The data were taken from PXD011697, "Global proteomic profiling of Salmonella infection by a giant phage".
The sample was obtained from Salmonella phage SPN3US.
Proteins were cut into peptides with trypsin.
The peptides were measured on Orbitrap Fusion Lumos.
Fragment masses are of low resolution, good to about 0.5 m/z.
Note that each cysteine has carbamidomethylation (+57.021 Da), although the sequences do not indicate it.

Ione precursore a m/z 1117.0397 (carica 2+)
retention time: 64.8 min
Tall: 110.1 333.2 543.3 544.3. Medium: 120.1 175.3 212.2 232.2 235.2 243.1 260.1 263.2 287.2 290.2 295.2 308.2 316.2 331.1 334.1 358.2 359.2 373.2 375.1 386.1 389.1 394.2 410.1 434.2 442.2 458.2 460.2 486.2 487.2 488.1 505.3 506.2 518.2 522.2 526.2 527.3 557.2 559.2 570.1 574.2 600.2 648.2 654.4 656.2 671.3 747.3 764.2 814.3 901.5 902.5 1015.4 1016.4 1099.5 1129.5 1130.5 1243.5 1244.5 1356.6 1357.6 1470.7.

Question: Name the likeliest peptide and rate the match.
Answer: {"FDGNACVILNNNSE(+14.02)QPIGTR": "90%"}

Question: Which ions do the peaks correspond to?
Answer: 333.2 [y3]; 543.3 [y5]; 671.3 [y6]; 814.3 [y7]; 901.5 [y8]; 1015.4 [y9]; 1129.5 [y10]; 1243.5 [y11]; 1356.6 [y12]; 434.2 [b4]; 505.3 [b5]; 764.2 [b7]; 526.2 [y5-17]; 654.4 [y6-17]; 488.1 [b5-17]; 648.2 [b6-17]; 747.3 [b7-17]; 235.2 [a2]; 506.2 [b5 isotope]; 527.3 [y5-17 isotope]; 544.3 [y5 isotope]; 902.5 [y8 isotope]

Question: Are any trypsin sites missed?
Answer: The peptide contains none.

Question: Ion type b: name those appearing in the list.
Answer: b4, b5 and b7.

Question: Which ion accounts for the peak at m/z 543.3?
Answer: Ion y5 is the peak at m/z 543.3: the last 5 residues (PIGTR), charge 1+.